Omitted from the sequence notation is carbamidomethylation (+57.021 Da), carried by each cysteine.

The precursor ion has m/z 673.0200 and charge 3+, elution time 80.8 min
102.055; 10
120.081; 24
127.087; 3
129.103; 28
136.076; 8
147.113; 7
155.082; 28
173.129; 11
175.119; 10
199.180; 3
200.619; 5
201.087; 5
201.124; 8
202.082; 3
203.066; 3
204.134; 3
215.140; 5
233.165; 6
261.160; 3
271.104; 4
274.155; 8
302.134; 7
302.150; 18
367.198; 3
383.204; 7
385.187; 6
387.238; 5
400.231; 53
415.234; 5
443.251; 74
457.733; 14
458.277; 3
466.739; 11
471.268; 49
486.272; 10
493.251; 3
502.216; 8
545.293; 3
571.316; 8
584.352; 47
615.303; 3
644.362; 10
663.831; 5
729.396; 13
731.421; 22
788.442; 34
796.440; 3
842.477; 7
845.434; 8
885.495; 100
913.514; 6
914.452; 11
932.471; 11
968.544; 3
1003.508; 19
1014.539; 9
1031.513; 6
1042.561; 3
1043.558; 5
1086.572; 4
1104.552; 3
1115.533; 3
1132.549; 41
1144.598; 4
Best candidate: KTSLDVSNSAEPGFLAPGAR (99%)
PTMs: none; Molecular formula: C87H141N25O30; Error: +5.2 ppm; Explained intensity: 81%; Taxon: Homo sapiens; Neutral mass: 2016.038 Da; Stretches of unproven order: K1-D5, S7-N8, P17-A19
Assignments:
mz,ion
885.495,y9
443.251,y9^2
400.231,y4
471.268,y5
584.352,y6
1132.549,b11
788.442,y8
155.082,int PG
120.081,Imm-F
731.421,y7
1003.508,b10
302.150,int PGF
457.733,b9-H2O^2
173.129,int SL-CO
466.739,b9^2
914.452,b9-H2O
932.471,b9
644.362,b6
486.272,int PGFLA
102.055,Imm-E
175.119,y1
1014.539,y10
201.124,int SL
845.434,b8
302.134,int DVS
383.204,y4-NH3
233.165,int FL-CO
201.087,int AE
200.619,y4^2
415.234,int PGFL
127.087,int PG-CO
545.293,b5
1104.552,a11
493.251,b10-H2O^2
261.160,int FL
615.303,b12^2
202.082,int SN

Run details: The sample under study is from Homo sapiens. Sample conditions: strain: K562; material: cytoplasmic fraction; extract: total protein; method: nanoLC-MS/MS Q Exactive Plus, data-dependent. The sample was digested using trypsin. Precursor fragmentation: HCD.